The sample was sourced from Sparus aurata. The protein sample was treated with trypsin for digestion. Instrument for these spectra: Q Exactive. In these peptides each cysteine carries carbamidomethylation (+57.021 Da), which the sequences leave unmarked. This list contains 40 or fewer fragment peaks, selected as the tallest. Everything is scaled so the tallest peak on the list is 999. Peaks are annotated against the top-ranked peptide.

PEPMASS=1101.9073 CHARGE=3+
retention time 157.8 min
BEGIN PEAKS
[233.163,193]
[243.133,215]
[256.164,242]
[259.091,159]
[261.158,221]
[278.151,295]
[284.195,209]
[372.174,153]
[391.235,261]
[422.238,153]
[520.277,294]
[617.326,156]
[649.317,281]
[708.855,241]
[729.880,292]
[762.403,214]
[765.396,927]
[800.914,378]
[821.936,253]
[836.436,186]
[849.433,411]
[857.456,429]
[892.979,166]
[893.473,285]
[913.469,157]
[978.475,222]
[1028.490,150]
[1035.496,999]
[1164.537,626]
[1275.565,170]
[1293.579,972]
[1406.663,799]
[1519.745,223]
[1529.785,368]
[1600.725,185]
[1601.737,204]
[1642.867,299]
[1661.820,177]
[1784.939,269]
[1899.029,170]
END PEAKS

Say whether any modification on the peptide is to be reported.
Modifications to report: none.

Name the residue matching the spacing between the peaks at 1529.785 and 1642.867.
The interval measures 113.082 and matches leucine or isoleucine (L/I), residue mass 113.084.

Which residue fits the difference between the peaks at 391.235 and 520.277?
The observed gap, 129.042, agrees with the residue mass of glutamate (E), 129.043.

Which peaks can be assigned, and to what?
y(2) +MK = 278.151, y(3) +L = 391.235, y(4) +E = 520.277, y(5) +E = 649.317, y(6) +L = 762.403, y(7) +S = 849.433, y(8) +E = 978.475, y(9) +G = 1035.496, y(10) +E = 1164.537, y(11) +E = 1293.579, y(12) +L = 1406.663, y(13) +L = 1519.745, y(15) +AA = 1661.820, b(3) +IGL = 284.195, b(6) +FAD = 617.326, b(13)++ = 729.880, b(14) +A = 1529.785, b(14)++ = 765.396, b(15) +I = 1642.867, b(15)++ = 821.936, b(16)++ +A = 857.456, b(17) +A = 1784.939, b(17)++ = 892.979, y(11)-H2O = 1275.565, int(LF-CO) = 233.163, int(IE) = 243.133, int(AIA) = 256.164, int(EE) = 259.091, int(LF) = 261.158, int(LEE) = 372.174, b(17)++ M+1 = 893.473

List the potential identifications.
IGLFADIELSRNEAIAALLEEGESLEELMK (almost certain, 99%)

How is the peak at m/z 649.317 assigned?
The ion y(5) accounts for m/z 649.317: the last 5 residues (EELMK), charge 1+.